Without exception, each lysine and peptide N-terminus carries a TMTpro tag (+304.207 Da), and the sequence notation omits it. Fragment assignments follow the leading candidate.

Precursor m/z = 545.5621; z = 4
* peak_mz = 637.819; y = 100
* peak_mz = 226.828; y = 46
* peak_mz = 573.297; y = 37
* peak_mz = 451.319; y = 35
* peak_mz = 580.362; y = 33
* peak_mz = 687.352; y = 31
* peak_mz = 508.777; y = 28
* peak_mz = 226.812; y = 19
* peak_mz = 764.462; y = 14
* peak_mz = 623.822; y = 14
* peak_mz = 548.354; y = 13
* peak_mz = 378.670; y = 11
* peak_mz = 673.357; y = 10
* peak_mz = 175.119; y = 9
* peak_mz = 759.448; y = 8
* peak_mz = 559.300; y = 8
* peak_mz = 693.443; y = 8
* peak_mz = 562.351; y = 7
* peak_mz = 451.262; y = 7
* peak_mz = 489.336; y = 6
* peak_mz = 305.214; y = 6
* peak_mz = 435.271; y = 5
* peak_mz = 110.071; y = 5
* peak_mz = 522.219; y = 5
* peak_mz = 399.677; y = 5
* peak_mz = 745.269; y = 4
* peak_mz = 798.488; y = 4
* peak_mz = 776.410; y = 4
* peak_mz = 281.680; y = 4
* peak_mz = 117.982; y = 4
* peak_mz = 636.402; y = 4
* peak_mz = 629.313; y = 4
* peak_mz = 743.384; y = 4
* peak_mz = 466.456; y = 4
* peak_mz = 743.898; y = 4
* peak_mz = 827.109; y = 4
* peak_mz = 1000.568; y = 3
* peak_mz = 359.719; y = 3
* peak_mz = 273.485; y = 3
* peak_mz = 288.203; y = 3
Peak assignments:
b8^2+	637.819
b7^2+	573.297
y1	451.319
y2	580.362
b9^2+	687.352
b6^2+	508.777
b4	764.462
y3	693.443
y2-H2O	562.351
b5^2+	451.262
b2	489.336
tag ion	305.214
H immonium	110.071
y2-H2O^2+	281.680
b3	636.402
b8-NH3^2+	629.313
b10^2+	743.898
Top candidate: LAFQHDEEVLIEK
Conf.: secure, 99%
Modifications: only the fixed ones | Precursor error: +0.5 ppm | Explained intensity: 63% | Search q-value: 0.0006 | Neutral mass: 2178.219 Da | Order taken from the database: L1-A2

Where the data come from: The digestion used trypsin. Instrument used: Orbitrap Fusion Lumos.